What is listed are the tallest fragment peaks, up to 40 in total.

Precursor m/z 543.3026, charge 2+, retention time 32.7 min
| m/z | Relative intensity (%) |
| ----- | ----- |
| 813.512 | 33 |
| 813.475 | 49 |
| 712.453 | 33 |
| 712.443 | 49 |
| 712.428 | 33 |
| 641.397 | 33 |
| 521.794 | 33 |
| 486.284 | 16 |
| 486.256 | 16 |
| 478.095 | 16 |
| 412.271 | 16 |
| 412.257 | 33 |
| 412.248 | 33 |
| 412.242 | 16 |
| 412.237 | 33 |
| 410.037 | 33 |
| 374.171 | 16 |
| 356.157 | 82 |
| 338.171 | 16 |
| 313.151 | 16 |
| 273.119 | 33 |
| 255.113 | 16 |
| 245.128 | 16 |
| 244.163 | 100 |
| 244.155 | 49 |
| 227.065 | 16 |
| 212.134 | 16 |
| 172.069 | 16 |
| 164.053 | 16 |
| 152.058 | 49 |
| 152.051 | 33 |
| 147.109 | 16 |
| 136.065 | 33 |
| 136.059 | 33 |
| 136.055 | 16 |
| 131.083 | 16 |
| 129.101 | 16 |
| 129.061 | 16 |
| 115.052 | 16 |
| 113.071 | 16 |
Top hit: [Carbamyl]-AGTTATKPAPK
How sure: 90%
Modified residues: carbamylation on the N-terminus
Elemental formula: C46H80N14O16
Monoisotopic mass: 1084.5877 Da
Intensity explained: 41%
Cleavages seen: 7 of 10
Taxon: Chlamydomonas reinhardtii
Order not shown by the fragments: T6-K7, P8-A9, P10-K11
Annotation:
y2 +PK	244.163
y4 +PA	412.257
y6 +TK	641.397
y7 +A	712.428
y8 +T	813.475
y10++ +GT	486.284
b1 +[Carbamyl]-A	115.052
b2 +G	172.069
b3 +T	273.119
b4 +T	374.171
y1-H2O	129.101
b3-H2O	255.113
b4-H2O	356.157
a3	245.128

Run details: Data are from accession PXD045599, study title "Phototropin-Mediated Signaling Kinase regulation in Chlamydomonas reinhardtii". The biological material was derived from Chlamydomonas reinhardtii. Proteins were proteolysed with trypsin. The mass spectrometer used for acquisition was TripleTOF 5600.